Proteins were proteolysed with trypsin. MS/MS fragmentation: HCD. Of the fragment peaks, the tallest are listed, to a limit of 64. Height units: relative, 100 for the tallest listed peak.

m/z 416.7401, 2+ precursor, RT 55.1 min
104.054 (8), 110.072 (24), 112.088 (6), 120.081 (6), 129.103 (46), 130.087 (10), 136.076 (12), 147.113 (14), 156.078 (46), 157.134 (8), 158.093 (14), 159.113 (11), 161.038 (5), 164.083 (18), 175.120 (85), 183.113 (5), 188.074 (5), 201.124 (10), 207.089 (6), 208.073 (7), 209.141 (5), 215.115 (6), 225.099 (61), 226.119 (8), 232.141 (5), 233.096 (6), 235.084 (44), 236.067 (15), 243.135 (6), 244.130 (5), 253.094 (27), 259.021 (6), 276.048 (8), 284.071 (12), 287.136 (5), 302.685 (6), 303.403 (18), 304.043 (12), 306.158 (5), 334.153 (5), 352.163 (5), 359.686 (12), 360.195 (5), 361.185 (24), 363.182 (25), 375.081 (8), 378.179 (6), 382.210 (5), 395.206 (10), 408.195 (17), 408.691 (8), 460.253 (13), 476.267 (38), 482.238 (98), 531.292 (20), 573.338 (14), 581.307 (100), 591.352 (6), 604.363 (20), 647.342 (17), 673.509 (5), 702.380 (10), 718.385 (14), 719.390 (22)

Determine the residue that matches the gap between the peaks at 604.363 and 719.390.
Observed difference: 115.027. Matching residue: aspartate (D). Residue mass: 115.027.

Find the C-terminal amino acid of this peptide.
R (arginine).

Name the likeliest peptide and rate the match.
LDKLGMR, secure, 99%

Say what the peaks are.
104.054 (immonium M); 112.088 (immonium R-NH3); 158.093 (y1-NH3); 175.120 (y1); 201.124 (a2); 302.685 (y5^2); 306.158 (y2); 360.195 (y6^2); 363.182 (y3); 476.267 (y4); 604.363 (y5); 719.390 (y6)

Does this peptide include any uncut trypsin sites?
1 (after K3).

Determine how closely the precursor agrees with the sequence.
The m/z should be 416.7391 in theory, so the error is +2.4 ppm.

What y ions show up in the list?
y1, y2, y3, y4, y5 and y6.

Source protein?
Isovaleryl-CoA dehydrogenase, mitochondrial (Ivd, Q9VSL9), residues 237 to 243.